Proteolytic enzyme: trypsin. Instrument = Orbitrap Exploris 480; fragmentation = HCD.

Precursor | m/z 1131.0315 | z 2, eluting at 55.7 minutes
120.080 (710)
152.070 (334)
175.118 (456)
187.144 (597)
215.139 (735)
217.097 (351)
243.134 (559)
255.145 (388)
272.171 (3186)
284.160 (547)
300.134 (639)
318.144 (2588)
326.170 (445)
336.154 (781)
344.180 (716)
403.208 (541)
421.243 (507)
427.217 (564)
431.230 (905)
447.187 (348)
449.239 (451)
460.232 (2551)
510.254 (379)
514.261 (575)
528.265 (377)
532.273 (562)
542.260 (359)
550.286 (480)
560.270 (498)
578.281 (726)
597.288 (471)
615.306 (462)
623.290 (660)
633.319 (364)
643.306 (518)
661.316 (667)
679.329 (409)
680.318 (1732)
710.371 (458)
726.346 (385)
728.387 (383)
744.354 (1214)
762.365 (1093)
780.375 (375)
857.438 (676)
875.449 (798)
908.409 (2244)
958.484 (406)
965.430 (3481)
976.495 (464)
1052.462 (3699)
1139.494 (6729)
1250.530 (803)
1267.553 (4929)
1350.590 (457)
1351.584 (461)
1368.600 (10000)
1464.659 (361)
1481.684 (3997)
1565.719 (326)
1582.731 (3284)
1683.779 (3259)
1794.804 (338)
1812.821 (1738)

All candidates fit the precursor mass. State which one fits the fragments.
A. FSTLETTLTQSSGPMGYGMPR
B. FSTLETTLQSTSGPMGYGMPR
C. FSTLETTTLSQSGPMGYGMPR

The answer is A, FSTLETTLTQSSGPMGYGMPR. A count of matched b and y ions gives 21 for A, 19 for B and 19 for C.

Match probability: 99%
Matched peaks: imm. F = 120.080 | y1 = 175.118 | internal TL-CO = 187.144 | internal TL = 215.139 | b2-H2O = 217.097 | internal LE = 243.134 | y2-NH3 = 255.145 | y2 = 272.171 | b3-H2O = 318.144 | internal TLE-H2O = 326.170 | b3 = 336.154 | internal TLE = 344.180 | y3 = 403.208 | a4 = 421.243 | b4-H2O = 431.230 | b4 = 449.239 | y4 = 460.232 | a5 = 550.286 | b5-H2O = 560.270 | b5 = 578.281 | y5 = 623.290 | b6-H2O = 661.316 | b6 = 679.329 | y6 = 680.318 | b7-H2O = 762.365 | b7 = 780.375 | b8-H2O = 875.449 | y8 = 908.409 | y9 = 965.430 | b9-H2O = 976.495 | y10 = 1052.462 | y11 = 1139.494 | y12-NH3 = 1250.530 | y12 = 1267.553 | y13-H2O = 1350.590 | y13-NH3 = 1351.584 | y13 = 1368.600 | y14-NH3 = 1464.659 | y14 = 1481.684 | y15 = 1582.731 | y16 = 1683.779 | y17-H2O = 1794.804 | y17 = 1812.821